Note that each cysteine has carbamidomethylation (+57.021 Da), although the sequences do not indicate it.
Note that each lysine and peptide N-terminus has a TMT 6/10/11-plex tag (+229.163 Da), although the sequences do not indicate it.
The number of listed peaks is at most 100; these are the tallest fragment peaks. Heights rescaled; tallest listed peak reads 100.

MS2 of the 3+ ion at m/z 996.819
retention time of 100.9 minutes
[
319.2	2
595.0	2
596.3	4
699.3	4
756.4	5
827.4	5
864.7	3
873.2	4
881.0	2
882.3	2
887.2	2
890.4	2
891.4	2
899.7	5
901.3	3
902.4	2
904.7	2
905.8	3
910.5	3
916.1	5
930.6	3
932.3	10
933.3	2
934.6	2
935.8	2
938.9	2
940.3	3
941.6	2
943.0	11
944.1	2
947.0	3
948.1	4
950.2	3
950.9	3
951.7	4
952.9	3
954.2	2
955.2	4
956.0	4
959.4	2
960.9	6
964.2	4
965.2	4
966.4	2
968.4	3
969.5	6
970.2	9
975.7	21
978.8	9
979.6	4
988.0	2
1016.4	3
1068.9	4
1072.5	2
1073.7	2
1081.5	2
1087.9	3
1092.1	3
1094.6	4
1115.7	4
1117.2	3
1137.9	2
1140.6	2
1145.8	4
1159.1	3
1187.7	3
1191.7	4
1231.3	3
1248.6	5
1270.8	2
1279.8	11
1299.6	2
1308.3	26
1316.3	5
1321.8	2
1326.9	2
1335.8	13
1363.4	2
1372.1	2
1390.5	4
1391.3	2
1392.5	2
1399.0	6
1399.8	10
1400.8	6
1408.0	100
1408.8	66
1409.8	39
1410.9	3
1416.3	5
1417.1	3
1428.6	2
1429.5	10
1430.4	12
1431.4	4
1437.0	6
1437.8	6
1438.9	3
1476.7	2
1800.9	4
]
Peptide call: QGP[Oxidation]SGSSGERGPP[Oxidation]GPMGPPGLAGPPGESGR
Conf.: toss-up
Interpreted peaks: 319.2 is y_3; 699.3 is y_7; 756.4 is y_8; 827.4 is y_9; 948.1 is b_18(2+); 970.2 is y_21-H2O(2+); 978.8 is y_21(2+); 1094.6 is y_12; 1115.7 is y_24(2+); 1117.2 is b_22(2+); 1159.1 is y_25(2+); 1187.7 is y_26(2+); 1191.7 is y_13; 1231.3 is y_27(2+); 1248.6 is y_14; 1316.3 is y_29(2+); 1335.8 is b_27(2+); 1408.0 is b_29(2+); 1476.7 is y_16; 1800.9 is y_20

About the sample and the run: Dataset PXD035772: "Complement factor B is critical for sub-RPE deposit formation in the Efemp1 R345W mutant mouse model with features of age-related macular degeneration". The sample comes from Mus musculus. Digestion protease: trypsin. Recorded with CID fragmentation (instrument: Orbitrap Fusion Lumos). Fragment tolerance: 0.5 m/z.